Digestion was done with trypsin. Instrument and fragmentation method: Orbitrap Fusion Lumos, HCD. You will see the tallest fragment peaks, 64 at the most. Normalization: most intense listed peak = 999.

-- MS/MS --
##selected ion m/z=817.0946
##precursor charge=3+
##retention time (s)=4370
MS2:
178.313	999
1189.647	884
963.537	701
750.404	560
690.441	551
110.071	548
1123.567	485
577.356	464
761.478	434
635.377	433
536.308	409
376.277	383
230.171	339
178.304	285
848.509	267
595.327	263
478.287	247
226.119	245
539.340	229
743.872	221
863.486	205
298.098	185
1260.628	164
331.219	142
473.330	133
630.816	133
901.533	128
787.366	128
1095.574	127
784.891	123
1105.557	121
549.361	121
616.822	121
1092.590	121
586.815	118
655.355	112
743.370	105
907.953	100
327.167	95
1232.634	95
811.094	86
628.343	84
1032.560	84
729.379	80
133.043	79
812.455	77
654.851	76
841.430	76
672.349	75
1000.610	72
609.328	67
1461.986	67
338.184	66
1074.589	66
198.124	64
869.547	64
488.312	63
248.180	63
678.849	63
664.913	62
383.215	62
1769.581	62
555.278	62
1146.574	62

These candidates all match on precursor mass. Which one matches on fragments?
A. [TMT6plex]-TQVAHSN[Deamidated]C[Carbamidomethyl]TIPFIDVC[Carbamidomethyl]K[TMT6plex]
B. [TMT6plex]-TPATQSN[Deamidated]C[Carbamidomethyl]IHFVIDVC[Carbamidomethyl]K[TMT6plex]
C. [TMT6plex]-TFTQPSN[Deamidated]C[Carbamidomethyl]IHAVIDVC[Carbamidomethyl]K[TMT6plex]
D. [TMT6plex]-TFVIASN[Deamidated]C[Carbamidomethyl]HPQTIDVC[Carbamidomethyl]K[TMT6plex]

D, which is [TMT6plex]-TFVIASN[Deamidated]C[Carbamidomethyl]HPQTIDVC[Carbamidomethyl]K[TMT6plex]. Matched b and y ion counts: 7 for A, 7 for B, 8 for C and 21 for D.

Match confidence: secure, 99%
Assignments:
imm. H: 110.071
imm. C(cam): 133.043
int. PQ-CO: 198.124
int. PQ: 226.119
intact tag: 230.171
int. C[Carbamidomethyl]H: 298.098
int. PQT: 327.167
b1+: 331.219
y1+: 376.277
b2+: 478.287
y2+: 536.308
a3+: 549.361
int. PQTID: 555.278
b3+: 577.356
y8-NH3++: 586.815
y8++: 595.327
b9++: 630.816
y3+: 635.377
y9-H2O++: 654.851
y9-H2O++ iso1: 655.355
b4+: 690.441
b11++: 743.370
y10++: 743.872
y4+: 750.404
b5+: 761.478
b12-H2O++: 784.891
prec-H2O+++: 811.094
b13-H2O++: 841.430
b6+: 848.509
y5+: 863.486
b14++: 907.953
b7+: 963.537
y7-H2O+: 1074.589
y7+: 1092.590
a8+: 1095.574
b8-H2O+: 1105.557
b8+: 1123.567
y8+: 1189.647
a9+: 1232.634
b9+: 1260.628